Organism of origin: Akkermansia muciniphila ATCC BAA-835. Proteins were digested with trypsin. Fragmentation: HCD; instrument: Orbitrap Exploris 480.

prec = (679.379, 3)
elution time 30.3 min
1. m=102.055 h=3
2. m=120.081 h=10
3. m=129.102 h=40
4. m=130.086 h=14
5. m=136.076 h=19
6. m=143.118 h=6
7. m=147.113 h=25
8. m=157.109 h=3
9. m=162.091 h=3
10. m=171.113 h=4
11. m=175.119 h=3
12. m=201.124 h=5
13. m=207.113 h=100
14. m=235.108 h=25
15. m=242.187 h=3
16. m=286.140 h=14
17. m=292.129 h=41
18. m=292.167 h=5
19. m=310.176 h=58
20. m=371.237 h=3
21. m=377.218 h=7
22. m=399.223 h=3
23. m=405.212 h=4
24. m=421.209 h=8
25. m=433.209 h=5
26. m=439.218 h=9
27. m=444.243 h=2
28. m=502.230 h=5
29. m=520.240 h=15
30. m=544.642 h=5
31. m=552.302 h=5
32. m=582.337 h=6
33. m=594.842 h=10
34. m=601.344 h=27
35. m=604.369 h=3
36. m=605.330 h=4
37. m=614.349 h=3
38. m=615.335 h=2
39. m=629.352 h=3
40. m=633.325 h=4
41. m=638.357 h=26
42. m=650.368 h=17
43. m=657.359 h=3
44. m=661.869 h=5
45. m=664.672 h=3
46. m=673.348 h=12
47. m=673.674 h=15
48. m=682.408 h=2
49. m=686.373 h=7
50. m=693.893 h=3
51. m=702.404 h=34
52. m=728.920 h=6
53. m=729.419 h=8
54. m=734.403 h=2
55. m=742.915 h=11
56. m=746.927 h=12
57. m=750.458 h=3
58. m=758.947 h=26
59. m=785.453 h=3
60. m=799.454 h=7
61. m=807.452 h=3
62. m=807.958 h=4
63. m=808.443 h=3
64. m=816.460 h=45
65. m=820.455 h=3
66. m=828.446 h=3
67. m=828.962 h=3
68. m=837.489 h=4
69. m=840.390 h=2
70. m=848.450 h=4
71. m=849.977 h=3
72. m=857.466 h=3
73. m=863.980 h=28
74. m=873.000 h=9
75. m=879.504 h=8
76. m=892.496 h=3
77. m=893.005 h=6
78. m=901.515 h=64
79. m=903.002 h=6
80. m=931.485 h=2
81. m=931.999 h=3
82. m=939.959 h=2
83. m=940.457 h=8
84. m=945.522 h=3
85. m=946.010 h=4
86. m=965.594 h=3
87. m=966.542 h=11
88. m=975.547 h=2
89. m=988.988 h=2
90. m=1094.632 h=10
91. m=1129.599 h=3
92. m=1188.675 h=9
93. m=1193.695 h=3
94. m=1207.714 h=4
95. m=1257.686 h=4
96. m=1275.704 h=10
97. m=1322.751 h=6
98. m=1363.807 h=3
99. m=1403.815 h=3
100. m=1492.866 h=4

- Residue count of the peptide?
  It has 18 residues.

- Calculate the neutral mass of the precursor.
  2035.115 Da; that is (m/z − 1.00728) times 3.

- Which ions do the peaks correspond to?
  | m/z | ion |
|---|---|
| 147.113 | y1 +K |
| 310.176 | y2 +Y |
| 439.218 | y3 +E |
| 552.302 | y4 +I |
| 1188.675 | y10 |
| 594.842 | y10(2+) |
| 1275.704 | y11 +S |
| 638.357 | y11(2+) |
| 702.404 | y12(2+) +K |
| 758.947 | y13(2+) +I |
| 816.460 | y14(2+) +D |
| 873.000 | y15(2+) +L |
| 582.337 | y15(3+) |
| 901.515 | y16(2+) +G |
| 601.344 | y16(3+) |
| 650.368 | y17(3+) +F |
| 235.108 | b2 +SF |
| 292.129 | b3 +G |
| 405.212 | b4 +L |
| 520.240 | b5 +D |
| 633.325 | b6 +I |
| 848.450 | b8 +KS |
| 1257.686 | b12 |
| 629.352 | b12(2+) |
| 686.373 | b13(2+) +N |
| 742.915 | b14(2+) +I |
| 799.454 | b15(2+) +I |
| 863.980 | b16(2+) +E |
| 129.102 | y1-18 |
| 130.086 | y1-17 |
| 292.167 | y2-18 |
| 421.209 | y3-18 |
| 693.893 | y12-17(2+) |
| 807.452 | y14-18(2+) |
| 893.005 | y16-17(2+) |
| 966.542 | y17-17(2+) |
| 502.230 | b5-18 |
| 734.403 | b14-17(2+) |
| 207.113 | a2 |
| 377.218 | a4 |
| 605.330 | a6 |
| 820.455 | a8 |
| 143.118 | int. GL-28 |
| 171.113 | int. GL |
| 242.187 | int. IK |
| 286.140 | int. GLD |
| 399.223 | int. GLDI |
| 433.209 | int. FGLD |
| 444.243 | int. DIKS |
| 102.055 | immonium E |
| 120.081 | immonium F |
| 136.076 | immonium Y |
| 807.958 | y14-18(2+)+i |

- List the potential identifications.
  SFGLDIKSPGRVNIIEYK (99%)